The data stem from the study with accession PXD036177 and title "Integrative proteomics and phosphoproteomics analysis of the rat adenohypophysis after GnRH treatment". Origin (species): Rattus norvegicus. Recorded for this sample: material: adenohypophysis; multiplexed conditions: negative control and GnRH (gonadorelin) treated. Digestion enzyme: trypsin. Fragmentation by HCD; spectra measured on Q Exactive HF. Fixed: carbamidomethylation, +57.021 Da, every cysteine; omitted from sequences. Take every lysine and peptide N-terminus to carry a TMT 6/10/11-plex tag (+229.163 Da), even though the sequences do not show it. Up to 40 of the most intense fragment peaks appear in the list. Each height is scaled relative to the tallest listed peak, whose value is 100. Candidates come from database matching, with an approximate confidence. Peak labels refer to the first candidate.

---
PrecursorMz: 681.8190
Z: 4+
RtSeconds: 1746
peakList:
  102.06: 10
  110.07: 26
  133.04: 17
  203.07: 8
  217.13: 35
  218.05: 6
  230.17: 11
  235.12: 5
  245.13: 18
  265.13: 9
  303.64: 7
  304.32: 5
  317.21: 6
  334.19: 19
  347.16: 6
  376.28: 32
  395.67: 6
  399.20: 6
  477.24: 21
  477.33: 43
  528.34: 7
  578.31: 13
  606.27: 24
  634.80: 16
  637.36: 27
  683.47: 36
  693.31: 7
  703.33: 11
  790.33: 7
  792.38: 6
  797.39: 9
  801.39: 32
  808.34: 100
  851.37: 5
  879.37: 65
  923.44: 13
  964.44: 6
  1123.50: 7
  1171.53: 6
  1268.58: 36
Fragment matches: [(376.28, "y1"), (477.33, "y2"), (637.36, "y3"), (797.39, "y4"), (399.20, "y4^2"), (1171.53, "y8"), (1268.58, "y9"), (634.80, "y9^2"), (703.33, "y10^2"), (801.39, "y12^2"), (923.44, "y14^2"), (317.21, "b1"), (477.24, "b2"), (606.27, "b3"), (693.31, "b4"), (808.34, "b5"), (879.37, "b6"), (1123.50, "b8"), (964.44, "b16^2"), (792.38, "y12-18^2"), (790.33, "b5-18"), (851.37, "a6"), (203.07, "int SD"), (217.13, "int PF-28"), (235.12, "int HP"), (245.13, "int PF"), (334.19, "int PVH"), (578.31, "int PFPVH"), (102.06, "imm E"), (110.07, "imm H"), (133.04, "imm C(cam)"), (230.17, "cleaved tag")]
Ranking:
1. SCESDAPFPVHPGTSECCTK	0.99
Mods: only the fixed ones | Molecular formula: C108[13C]8H180N28[15N]2O39S3 | Monoisotopic mass: 2723.2395 Da | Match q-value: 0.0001 | Species: Rattus norvegicus | Observed mass: 2723.247 Da